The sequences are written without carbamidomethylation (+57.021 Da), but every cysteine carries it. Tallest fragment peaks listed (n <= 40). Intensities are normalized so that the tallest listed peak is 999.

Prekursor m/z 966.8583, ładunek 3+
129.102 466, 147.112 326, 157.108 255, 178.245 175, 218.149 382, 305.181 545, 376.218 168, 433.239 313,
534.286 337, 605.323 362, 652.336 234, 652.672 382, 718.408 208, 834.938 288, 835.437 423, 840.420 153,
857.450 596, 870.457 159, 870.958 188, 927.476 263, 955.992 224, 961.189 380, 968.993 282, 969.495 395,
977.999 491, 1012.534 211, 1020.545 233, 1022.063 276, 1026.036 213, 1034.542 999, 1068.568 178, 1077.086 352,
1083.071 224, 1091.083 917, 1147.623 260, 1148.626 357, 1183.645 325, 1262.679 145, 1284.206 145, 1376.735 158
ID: RPFIVEDERGNVIE[Methyl]ANTLIIATGASAK
Probability: 0.45
Also possible: RPFIVEDE[Methyl]RGNVIEANTLIIATGASAK (0.40)
Interpreted peaks for the leading candidate:
1034.542,b18++
1091.083,b19++
857.450,b7+
305.181,y3+
977.999,b17++
129.102,y1-H2O+
835.437,b14++ M+1
969.495,b17-NH3++
218.149,y2+
961.189,prec-NH3+++
605.323,y7+
534.286,y6+
147.112,y1+
433.239,y5+
834.938,b14++
968.993,b17-H2O++
927.476,b16++
1147.623,b20++
1026.036,b18-NH3++
718.408,y8+
870.958,b15++ M+1
376.218,y4+
870.457,b15++
1376.735,b26++
840.420,b7-NH3+

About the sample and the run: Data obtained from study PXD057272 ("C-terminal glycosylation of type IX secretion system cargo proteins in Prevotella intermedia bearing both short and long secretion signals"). The sample under study is from Prevotella intermedia ATCC 25611 = DSM 20706. Peptides were generated by digestion with trypsin. Measurements were performed with Orbitrap Fusion Lumos as the instrument.